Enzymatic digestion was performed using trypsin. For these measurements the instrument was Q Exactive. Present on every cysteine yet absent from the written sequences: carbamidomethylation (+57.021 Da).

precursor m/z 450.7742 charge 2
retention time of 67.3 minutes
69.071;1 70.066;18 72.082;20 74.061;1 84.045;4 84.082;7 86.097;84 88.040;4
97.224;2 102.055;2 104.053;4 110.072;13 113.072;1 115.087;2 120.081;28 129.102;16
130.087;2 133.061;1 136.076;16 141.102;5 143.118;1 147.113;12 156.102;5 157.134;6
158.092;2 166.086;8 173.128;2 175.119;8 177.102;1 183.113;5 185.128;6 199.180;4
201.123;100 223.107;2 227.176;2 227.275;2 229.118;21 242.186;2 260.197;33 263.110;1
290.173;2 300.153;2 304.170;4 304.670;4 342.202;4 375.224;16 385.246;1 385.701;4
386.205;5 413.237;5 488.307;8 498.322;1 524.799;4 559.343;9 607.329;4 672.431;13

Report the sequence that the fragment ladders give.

The uncharged mass of the precursor at m/z 450.7742 (2+) is 899.534 Da.

y ladder from the C-terminus, baseline water + proton = 19.018:
y1 147.113: +128.095 = K
y2 260.197: +113.084 = L/I
y3 375.224: +115.027 = D
y4 488.307: +113.083 = L/I
y5 559.343: +71.036 = A
y6 672.431: +113.088 = L/I
Spacing between the final y ion and MH+: 228.11 = tentatively D + L/I, or E + V, or M + P, order unknown

b-ion ladder, read starting at the N-terminus, from a single proton (1.007):
b2 229.118: +228.111 = tentatively D + L/I, or E + V, or M + P, order unknown
b3 342.202: +113.084 = L/I
b4 413.237: +71.035 = A

Combined: {228.111}LALDLK. These steps give only the mass of each gap. L stands for leucine or isoleucine, which have the same mass.

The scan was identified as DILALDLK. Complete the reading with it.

228.111: DI, 228.111 by calculation
Total: 899.533 Da calculated, 899.534 Da from the precursor.

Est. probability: 99%
Matched peaks: 84.082 K-NH3 immonium, 86.097 L/I immonium, 88.040 a1, 129.102 y1-H2O, 130.087 y1-NH3, 147.113 y1, 157.134 int. LA-CO, 185.128 int. LA, 199.180 int. IL-CO, 201.123 a2, 227.176 int. IL, 229.118 b2, 242.186 y2-H2O, 260.197 y2, 300.153 int. ALD, 342.202 b3, 375.224 y3, 385.246 a4, 413.237 b4, 488.307 y4, 559.343 y5, 672.431 y6